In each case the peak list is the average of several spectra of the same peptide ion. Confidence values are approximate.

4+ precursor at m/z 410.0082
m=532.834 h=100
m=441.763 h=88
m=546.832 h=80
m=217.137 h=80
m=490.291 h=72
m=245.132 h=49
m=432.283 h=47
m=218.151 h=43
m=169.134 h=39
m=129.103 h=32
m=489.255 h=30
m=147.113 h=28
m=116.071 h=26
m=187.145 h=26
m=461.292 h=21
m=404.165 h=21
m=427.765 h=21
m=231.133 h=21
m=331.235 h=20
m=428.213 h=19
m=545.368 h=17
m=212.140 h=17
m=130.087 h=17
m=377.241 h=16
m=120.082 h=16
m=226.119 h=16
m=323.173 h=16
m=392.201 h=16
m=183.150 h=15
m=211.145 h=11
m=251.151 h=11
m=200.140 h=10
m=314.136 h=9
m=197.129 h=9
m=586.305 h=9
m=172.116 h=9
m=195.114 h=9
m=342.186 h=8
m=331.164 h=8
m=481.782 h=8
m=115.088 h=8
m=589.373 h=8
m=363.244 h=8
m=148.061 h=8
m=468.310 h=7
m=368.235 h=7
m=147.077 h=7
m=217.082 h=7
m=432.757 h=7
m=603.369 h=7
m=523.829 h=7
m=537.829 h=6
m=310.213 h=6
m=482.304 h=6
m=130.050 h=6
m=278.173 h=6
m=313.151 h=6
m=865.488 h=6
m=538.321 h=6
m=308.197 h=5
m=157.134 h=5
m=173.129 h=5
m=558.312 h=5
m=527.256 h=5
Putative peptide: ELRRVVEPLITLAK (99%)
Mods: none; Calculated monoisotopic mass: 1636.0036 Da; Intensity explained: 43%; Protein match: Large ribosomal subunit protein bL17 (rplQ, P0AG44); Protein positions: 43-56
Peak annotations:
  129.10 y1-H2O
  130.09 y1-NH3
  147.11 y1
  183.15 internal PL-CO
  200.14 y2-H2O
  211.15 internal PL
  218.15 y2
  278.17 b4++
  331.24 y3
  368.24 b6-H2O++
  377.24 b6++
  432.28 y4
  432.76 b7-H2O++
  441.76 b7++
  490.29 b8++
  537.83 b9-H2O++
  538.32 b9-H2O++ isotope
  545.37 y5
  546.83 b9++
  603.37 b10++
  865.49 b7-NH3

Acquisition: Organism(s): Escherichia coli. Fragmentation method: HCD.